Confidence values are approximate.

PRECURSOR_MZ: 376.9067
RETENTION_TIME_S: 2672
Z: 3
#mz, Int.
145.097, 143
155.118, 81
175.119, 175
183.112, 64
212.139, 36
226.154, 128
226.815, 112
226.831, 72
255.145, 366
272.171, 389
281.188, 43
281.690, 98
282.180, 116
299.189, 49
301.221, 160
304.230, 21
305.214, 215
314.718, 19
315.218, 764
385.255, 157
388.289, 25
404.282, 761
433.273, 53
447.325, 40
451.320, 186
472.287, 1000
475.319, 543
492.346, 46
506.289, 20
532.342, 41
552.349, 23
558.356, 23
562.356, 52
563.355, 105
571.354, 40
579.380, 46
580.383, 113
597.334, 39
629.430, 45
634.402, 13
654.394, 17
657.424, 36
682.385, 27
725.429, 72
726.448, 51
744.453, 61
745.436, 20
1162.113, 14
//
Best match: [+304.2071]-VAT[-18.0106]VSLPR [highly likely]
Calculated mass: 1127.6987 Da
Precursor mass error: -0.4 ppm
Share of listed intensity explained: 62%
Cleavages seen: 7 of 7
Protein: Trypsin (P00761)
Neutral mass: 1127.698 Da
Order not shown by the fragments: none
Fragment annotation:
  175.12 y1+
  272.17 y2+
  385.26 y3+
  472.29 y4+
  571.35 y5+
  654.39 y6+
  725.43 y7+
  404.28 b1+
  475.32 b2+
  558.36 b3+
  657.42 b4+
  744.45 b5+
  255.15 y2-NH3+
  726.45 b5-H2O+
  447.33 a2+
  629.43 a4+
  155.12 T[-18.0106]V-CO internal
  183.11 T[-18.0106]V internal
  305.21 cleaved tag

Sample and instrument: The proteins had been digested by trypsin. Spectrometer: Orbitrap Fusion Lumos.